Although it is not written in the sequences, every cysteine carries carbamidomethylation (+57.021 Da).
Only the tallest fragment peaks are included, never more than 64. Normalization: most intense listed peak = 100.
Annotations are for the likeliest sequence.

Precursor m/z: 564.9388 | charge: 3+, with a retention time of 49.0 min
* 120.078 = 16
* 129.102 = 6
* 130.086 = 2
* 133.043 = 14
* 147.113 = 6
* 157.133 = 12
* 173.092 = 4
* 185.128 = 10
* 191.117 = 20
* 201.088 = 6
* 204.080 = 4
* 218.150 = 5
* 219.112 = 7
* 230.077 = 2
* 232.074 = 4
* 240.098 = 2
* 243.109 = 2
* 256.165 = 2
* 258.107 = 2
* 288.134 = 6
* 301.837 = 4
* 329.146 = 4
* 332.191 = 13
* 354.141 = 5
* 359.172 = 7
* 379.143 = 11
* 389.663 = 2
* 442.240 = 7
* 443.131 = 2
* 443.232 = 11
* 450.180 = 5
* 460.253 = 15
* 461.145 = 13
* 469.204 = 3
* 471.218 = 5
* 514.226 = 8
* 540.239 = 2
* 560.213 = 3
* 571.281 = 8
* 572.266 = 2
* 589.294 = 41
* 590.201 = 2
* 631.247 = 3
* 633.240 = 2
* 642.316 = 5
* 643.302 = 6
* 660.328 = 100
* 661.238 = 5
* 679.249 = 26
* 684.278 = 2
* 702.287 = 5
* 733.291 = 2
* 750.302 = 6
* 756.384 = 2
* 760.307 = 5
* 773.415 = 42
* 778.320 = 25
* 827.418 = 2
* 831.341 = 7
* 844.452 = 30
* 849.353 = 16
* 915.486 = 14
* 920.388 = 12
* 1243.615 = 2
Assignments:
mz,ion
147.113,y1 +K
218.150,y2 +A
332.191,y3 +N
460.253,y4 +Q
589.294,y5 +E
660.328,y6 +A
773.415,y7 +L
844.452,y8 +A
915.486,y9 +A
1243.615,y13
219.112,b2 +AF
379.143,b3 +C
450.180,b4 +A
679.249,b7 +GGD
778.320,b8 +V
849.353,b9 +A
920.388,b10 +A
129.102,y1-H2O
130.086,y1-NH3
442.240,y4-H2O
571.281,y5-H2O
572.266,y5-NH3
642.316,y6-H2O
643.302,y6-NH3
756.384,y7-NH3
827.418,y8-NH3
661.238,b7-H2O
760.307,b8-H2O
831.341,b9-H2O
191.117,a2
157.133,int(AL-CO)
173.092,int(AE-CO)
185.128,int(AL)
201.088,int(AE)
204.080,int(CA-CO)
230.077,int(GGD)
232.074,int(CA)
240.098,int(EQ-H2O)
243.109,int(QN)
256.165,int(AAL)
258.107,int(EQ)
329.146,int(AEQ)
120.078,imm F
133.043,imm C(cam)
Hits:
* AFCAGGDVAALAEQNAK (almost certain)
Modifications: only the fixed ones | Calculated mass: 1691.7937 Da | Precursor error: +0.5 ppm | Intensity explained: 85% | Bonds covered: 13 of 16 | Measured neutral mass: 1691.795 Da | Residues the ladder does not order: A1-F2, G5-D7

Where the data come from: Sample: Sordaria macrospora. Peptides were produced with trypsin as the protease.